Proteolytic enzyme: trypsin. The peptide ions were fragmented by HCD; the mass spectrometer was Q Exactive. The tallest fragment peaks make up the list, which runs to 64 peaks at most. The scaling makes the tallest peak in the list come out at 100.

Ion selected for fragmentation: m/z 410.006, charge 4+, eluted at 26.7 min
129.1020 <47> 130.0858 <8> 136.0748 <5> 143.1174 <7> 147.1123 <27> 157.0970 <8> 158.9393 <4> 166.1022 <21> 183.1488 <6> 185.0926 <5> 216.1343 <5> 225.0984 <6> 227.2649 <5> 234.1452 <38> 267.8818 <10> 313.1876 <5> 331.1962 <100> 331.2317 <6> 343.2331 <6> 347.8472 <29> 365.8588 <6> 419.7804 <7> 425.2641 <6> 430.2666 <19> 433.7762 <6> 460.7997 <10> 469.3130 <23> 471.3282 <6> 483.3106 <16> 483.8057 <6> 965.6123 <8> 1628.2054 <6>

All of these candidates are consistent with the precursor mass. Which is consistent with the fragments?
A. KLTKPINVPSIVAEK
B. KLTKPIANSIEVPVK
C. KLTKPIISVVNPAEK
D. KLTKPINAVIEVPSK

D
Matched b and y ions per candidate: 3 for A, 4 for B, 3 for C and 10 for D.

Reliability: 0.99
Labelled peaks: 129.1020 is y1-H2O, 130.0858 is y1-NH3, 147.1123 is y1, 157.0970 is y3-H2O++, 166.1022 is y3++, 185.0926 is PS internal, 216.1343 is y2-H2O, 234.1452 is y2, 313.1876 is y3-H2O, 331.1962 is y3, 343.2331 is b3, 425.2641 is b8-NH3++, 430.2666 is y4, 433.7762 is b8++, 471.3282 is b4, 483.3106 is b9++, 965.6123 is b9